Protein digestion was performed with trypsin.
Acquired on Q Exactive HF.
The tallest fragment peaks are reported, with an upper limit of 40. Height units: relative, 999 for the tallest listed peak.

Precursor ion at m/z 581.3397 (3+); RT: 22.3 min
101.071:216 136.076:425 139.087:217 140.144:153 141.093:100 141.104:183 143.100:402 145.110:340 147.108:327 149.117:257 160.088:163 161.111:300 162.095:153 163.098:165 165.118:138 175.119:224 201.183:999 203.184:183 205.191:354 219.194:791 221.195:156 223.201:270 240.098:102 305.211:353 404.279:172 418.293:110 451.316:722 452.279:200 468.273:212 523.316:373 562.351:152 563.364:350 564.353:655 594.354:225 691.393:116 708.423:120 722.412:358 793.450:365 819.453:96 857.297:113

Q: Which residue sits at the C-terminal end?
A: Lysine, i.e. K.

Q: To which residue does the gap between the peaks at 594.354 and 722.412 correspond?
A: Measured gap 128.058 versus residue mass 128.059: a match to glutamine (Q).

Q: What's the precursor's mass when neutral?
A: By the relation M = (m/z − 1.00728) × 3, M is 1740.997 Da.

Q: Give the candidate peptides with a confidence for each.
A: (itraq8)-FAAQALQQEK(itraq8) (0.99)

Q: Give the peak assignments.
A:
ion	m/z
y(1)	451.316
b(2)	523.316
b(5)	793.450
b(4)	722.412
tag ion	305.211
b(3)	594.354
imm. Q	101.071
b(1)	452.279
y(2)-H2O	562.351
y(3)	708.423
y(3)-NH3	691.393
y(4)-NH3	819.453